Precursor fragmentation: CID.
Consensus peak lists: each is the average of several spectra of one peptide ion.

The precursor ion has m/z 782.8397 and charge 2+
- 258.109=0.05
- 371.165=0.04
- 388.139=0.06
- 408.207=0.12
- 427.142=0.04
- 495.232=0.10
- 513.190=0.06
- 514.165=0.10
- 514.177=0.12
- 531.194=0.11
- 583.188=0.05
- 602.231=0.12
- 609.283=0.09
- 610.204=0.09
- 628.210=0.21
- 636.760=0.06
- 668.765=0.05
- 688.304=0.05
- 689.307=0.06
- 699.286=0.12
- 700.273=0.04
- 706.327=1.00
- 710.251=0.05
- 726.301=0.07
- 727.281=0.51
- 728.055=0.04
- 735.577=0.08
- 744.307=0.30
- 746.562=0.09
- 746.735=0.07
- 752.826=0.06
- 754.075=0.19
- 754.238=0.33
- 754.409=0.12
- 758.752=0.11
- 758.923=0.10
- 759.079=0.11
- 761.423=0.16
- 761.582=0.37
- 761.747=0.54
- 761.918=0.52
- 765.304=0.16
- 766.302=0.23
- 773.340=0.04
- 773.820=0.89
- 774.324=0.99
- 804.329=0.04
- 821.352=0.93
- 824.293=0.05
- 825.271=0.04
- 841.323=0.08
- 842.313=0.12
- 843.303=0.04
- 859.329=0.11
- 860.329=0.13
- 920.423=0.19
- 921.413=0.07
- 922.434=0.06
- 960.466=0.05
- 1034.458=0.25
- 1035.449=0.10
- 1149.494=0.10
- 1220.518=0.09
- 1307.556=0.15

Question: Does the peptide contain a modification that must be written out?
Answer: No modification to report.

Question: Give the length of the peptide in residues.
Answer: 15 amino acid residues.

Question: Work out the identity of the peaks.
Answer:
- y4, 408.207
- y5, 495.232
- y6, 609.283
- y7, 706.327
- y8, 821.352
- y9, 920.423
- y10, 1034.458
- y11, 1149.494
- y12, 1220.518
- y13, 1307.556
- b2, 258.109
- b5, 531.194
- b7, 744.307
- b8, 859.329
- y7-18, 688.304
- y7-17, 689.307
- y8-17, 804.329
- b5-18, 513.190
- b5-17, 514.177
- b6-17, 628.210
- b7-18, 726.301
- b7-17, 727.281
- b8-18, 841.323
- b8-17, 842.313
- prec-18^2, 773.820
- prec-17^2, 774.324
- SADN internal, 388.139
- b8-17 13C, 843.303
- y9 13C, 921.413
- y10 13C, 1035.449

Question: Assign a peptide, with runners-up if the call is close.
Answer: QESADNVDPNSSSSK
ID confidence: high